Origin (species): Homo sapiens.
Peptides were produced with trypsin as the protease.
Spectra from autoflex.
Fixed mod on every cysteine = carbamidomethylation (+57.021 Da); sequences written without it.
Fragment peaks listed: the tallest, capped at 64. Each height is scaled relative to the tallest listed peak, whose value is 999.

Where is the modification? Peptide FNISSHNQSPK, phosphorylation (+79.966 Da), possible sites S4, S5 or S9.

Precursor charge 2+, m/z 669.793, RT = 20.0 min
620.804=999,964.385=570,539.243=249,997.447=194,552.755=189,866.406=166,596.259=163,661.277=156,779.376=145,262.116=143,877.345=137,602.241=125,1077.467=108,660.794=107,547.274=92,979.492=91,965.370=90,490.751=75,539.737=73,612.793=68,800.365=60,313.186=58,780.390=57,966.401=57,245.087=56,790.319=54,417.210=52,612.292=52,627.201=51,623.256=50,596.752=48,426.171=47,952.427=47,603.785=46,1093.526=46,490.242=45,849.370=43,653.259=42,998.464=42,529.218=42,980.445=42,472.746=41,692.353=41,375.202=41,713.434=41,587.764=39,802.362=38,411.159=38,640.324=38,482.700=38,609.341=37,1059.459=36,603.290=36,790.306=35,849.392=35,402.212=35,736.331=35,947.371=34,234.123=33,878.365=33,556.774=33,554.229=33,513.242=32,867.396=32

The site of modification is S9; the peptide is FNISSHNQS[Phospho]PK. Putting the modification on S9 matches y(5) at 653.259, y(6) at 790.319 and b(7) at 800.365; putting it on S5 does not. The signal assigned to y(6) at 790.319, b(7) at 800.365 and y(7) at 877.345 is compatible with S9 and not with S4.

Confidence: 0.99
Identified fragments: a(2) (234.123); b(2)-NH3 (245.087); b(2) (262.116); y(3)-H3PO4 (313.186); b(3) (375.202); y(3) (411.159); int SSHN (426.171); y(8) 2+ (482.700); y(9)-H3PO4 2+ (490.242); y(9) 2+ (539.243); y(10)-H3PO4 2+ (547.274); y(10) 2+ (596.259); b(10) 2+ (596.752); prec-H3PO4 2+ (620.804); y(5) (653.259); prec-H2O 2+ (660.794); prec-NH3 2+ (661.277); y(6)-H3PO4 (692.353); y(7)-H3PO4 (779.376); y(6) (790.319); b(7) (800.365); y(8)-H3PO4 (866.406); y(7) (877.345); y(8)-NH3 (947.371); y(8) (964.385); y(9)-H3PO4 (979.492); b(9)-H3PO4 (997.447); y(9)-H2O (1059.459); y(9) (1077.467); y(10)-H3PO4 (1093.526)